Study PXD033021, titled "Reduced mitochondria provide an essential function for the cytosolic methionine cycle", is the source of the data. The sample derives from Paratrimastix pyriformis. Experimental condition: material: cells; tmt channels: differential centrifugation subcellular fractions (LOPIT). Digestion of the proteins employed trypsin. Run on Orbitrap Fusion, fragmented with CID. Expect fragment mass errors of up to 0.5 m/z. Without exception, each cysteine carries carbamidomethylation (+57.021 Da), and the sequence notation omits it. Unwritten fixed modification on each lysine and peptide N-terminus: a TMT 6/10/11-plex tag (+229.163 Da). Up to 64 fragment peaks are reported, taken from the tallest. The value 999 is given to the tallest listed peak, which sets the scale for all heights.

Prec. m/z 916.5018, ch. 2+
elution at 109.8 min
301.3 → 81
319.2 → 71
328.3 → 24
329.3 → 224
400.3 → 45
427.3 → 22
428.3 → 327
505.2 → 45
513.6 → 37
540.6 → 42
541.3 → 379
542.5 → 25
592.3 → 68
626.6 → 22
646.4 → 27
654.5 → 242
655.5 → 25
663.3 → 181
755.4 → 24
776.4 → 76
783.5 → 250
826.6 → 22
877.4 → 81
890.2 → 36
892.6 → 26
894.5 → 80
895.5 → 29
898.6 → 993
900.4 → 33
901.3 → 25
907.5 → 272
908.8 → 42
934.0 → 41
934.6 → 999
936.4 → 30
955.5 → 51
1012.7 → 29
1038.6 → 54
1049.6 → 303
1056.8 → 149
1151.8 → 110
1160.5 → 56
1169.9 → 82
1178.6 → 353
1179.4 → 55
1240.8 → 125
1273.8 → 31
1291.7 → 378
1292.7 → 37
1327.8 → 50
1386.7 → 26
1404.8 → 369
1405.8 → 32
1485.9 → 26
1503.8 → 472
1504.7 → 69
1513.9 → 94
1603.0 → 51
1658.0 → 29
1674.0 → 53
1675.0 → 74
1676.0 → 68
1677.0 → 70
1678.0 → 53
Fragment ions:
319.2 y3+
505.2 y5+
592.3 y6+
663.3 y7+
776.4 y8+
877.4 y9+
934.6 y10+
1049.6 y11+
1178.6 y12+
1291.7 y13+
1404.8 y14+
1503.8 y15+
329.3 b1+
428.3 b2+
541.3 b3+
654.5 b4+
783.5 b5+
898.6 b6+
955.5 b7+
1056.8 b8+
1169.9 b9+
1240.8 b10+
1327.8 b11+
1513.9 b13+
1658.0 b15+
1160.5 y12-H2O+
1386.7 y14-H2O+
1038.6 b8-H2O+
1151.8 b9-H2O+
301.3 a1+
400.3 a2+
513.6 a3+
626.6 a4+
755.4 a5+
907.5 prec-H2O++
542.5 b3+ isotope
655.5 b4+ isotope
1179.4 y12+ isotope
1292.7 y13+ isotope
1405.8 y14+ isotope
1504.7 y15+ isotope
Suggested sequence: VVLLEDGTIASGESGR
Probability correct: 99%
Runners-up: n/a
Modifications: only the fixed ones | Theoretical neutral mass: 1830.9890 Da | Mass error: +0.0 ppm | Cleavages seen: 13 of 15 | Source protein: FAD-dependent oxidoreductase (PAPYR_1887, A0ABQ8UW21) | Observed mass: 1830.989 Da